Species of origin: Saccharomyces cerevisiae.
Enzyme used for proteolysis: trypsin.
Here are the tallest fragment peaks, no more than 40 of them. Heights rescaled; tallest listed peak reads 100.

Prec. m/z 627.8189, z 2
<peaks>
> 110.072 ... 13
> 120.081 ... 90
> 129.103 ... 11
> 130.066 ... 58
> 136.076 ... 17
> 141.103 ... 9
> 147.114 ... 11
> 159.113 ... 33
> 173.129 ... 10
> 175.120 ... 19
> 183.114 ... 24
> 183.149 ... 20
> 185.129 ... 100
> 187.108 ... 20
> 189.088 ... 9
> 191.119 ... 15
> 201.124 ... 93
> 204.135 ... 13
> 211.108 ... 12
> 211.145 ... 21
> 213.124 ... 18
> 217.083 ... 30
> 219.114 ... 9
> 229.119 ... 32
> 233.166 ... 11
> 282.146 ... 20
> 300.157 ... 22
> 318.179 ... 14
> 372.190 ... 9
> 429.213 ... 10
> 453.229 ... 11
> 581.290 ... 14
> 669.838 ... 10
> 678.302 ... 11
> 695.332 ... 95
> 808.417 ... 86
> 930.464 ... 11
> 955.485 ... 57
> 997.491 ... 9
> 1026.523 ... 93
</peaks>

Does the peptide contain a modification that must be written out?
No reportable modification.

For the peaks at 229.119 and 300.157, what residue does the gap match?
gap=71.038; residue=alanine (A); residue mass=71.037

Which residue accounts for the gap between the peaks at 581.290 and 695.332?
With a residue mass of 114.043, asparagine (N) matches the gap of 114.042.

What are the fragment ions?
ion	m/z
y1	175.120
y3	453.229
y4	581.290
y5	695.332
y6	808.417
y7	955.485
y8	1026.523
b2	229.119
b3	300.157
y5-17	678.302
b2-18	211.108
b3-18	282.146
b4-18	429.213
a2	201.124
internal-AF-28	191.119
internal-AF	219.114
F immonium	120.081

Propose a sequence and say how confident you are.
EVAFINQFMR
Conf.: high, 99%

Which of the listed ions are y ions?
y1, y3, y4, y5, y6, y7 and y8.

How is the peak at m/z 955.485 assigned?
m/z 955.485 represents y7, namely the last 7 residues (FINQFMR), charge 1+.

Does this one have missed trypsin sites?
No missed cleavages.

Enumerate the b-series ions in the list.
b2 and b3.